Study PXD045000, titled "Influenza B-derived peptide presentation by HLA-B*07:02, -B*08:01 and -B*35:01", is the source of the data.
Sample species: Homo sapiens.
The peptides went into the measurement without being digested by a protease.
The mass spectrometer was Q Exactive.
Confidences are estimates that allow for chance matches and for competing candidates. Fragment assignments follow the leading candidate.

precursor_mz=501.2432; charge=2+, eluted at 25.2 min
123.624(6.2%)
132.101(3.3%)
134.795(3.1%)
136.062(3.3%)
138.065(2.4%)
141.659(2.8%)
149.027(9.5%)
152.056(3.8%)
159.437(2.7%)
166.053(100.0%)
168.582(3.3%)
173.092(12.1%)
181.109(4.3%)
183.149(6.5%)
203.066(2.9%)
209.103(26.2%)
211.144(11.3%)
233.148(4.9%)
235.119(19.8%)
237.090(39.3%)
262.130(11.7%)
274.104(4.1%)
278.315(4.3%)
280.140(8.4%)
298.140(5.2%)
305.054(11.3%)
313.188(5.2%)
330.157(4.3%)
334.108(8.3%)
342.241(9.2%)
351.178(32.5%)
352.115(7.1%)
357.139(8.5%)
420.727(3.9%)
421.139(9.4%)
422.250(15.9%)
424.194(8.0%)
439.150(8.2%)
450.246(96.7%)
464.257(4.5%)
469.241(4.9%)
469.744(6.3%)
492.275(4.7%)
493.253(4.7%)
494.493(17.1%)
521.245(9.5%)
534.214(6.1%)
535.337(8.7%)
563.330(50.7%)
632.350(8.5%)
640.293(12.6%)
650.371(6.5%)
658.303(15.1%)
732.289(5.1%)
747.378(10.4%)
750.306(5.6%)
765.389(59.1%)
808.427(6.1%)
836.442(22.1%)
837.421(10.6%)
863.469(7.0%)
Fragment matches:
mz,ion
166.053,y1
237.090,y2
352.115,y3
439.150,y4
209.103,b2
280.140,b3
351.178,b4
450.246,b5
563.330,b6
765.389,b8
173.092,y2-CH4SO
334.108,y3-H2O
421.139,y4-H2O
262.130,b3-H2O
632.350,b7-H2O
747.378,b8-H2O
181.109,a2
422.250,a5
535.337,a6
469.241,precursor-CH4SO^2+
203.066,int. SD
274.104,int. SDA
313.188,int. AAAV
Candidate: HAAAVISDAM(ox) (99%)
Molecular formula: C41H68N12O15S
Error: +7.0 ppm
Matched intensity: 65%
Cleavages seen: 8 of 9
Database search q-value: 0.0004
Protein's organism: Homo sapiens